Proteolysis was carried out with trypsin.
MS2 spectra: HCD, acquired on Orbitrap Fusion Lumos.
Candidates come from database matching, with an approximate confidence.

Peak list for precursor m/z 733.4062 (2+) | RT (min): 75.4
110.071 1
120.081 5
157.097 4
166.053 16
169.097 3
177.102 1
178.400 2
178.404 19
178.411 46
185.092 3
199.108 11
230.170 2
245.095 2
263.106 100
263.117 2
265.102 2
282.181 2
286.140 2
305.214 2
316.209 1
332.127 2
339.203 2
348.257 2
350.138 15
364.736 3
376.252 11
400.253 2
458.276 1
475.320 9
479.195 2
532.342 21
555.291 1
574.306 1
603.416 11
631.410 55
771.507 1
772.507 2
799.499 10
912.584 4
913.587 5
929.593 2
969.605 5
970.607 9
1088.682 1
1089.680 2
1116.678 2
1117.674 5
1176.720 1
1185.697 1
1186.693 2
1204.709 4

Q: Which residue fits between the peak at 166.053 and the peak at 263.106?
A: With a residue mass of 97.053, proline (P) matches the gap of 97.053.

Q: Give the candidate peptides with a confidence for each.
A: [TMTpro]-AVGVPALGFSPM[Oxidation] 99%

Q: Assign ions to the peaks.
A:
| m/z | ion |
|---|---|
| 166.053 | y1 |
| 263.106 | y2 |
| 350.138 | y3 |
| 376.252 | b1 |
| 475.320 | b2 |
| 532.342 | b3 |
| 631.410 | b4 |
| 799.499 | b6 |
| 912.584 | b7 |
| 969.605 | b8 |
| 1116.678 | b9 |
| 199.108 | y2-CH4SO |
| 245.095 | y2-H2O |
| 286.140 | y3-CH4SO |
| 332.127 | y3-H2O |
| 479.195 | y4-H2O |
| 1185.697 | b10-H2O |
| 348.257 | a1 |
| 603.416 | a4 |
| 771.507 | a6 |
| 1088.682 | a9 |
| 157.097 | internal-VG |
| 169.097 | internal-PA |
| 185.092 | internal-SP |
| 282.181 | internal-PAL |
| 339.203 | internal-PALG |
| 120.081 | immonium F |
| 305.214 | tag ion |

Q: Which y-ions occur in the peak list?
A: y1, y2 and y3.